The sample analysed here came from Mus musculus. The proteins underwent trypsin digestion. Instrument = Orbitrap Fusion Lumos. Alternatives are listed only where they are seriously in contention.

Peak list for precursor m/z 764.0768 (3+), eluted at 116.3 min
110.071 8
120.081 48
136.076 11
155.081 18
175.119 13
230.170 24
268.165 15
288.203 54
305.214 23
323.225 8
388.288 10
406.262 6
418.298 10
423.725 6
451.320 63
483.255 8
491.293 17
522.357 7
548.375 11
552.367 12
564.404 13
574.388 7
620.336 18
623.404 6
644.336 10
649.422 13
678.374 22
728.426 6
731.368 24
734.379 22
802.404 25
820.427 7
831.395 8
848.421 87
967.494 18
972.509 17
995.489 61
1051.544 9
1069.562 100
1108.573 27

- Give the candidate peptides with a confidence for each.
  [+304.2071]-WENNFLIPGLASGSPDLR
Assignment confidence: firm, 99%

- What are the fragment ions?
    120.081 F immonium
  155.081 int(PG)
  175.119 y1
  268.165 int(IPG)
  288.203 y2
  305.214 tag ion
  483.255 y4-NH3
  491.293 b1
  620.336 b2
  644.336 y6
  731.368 y7
  734.379 b3
  802.404 y8
  820.427 a4
  831.395 b4-NH3
  848.421 b4
  967.494 a5
  972.509 y10
  995.489 b5
  1051.544 y11-H2O
  1069.562 y11
  1108.573 b6

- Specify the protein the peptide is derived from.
  Rab3 GTPase-activating protein catalytic subunit (Rab3gap1, Q80UJ7), residues 491 to 508.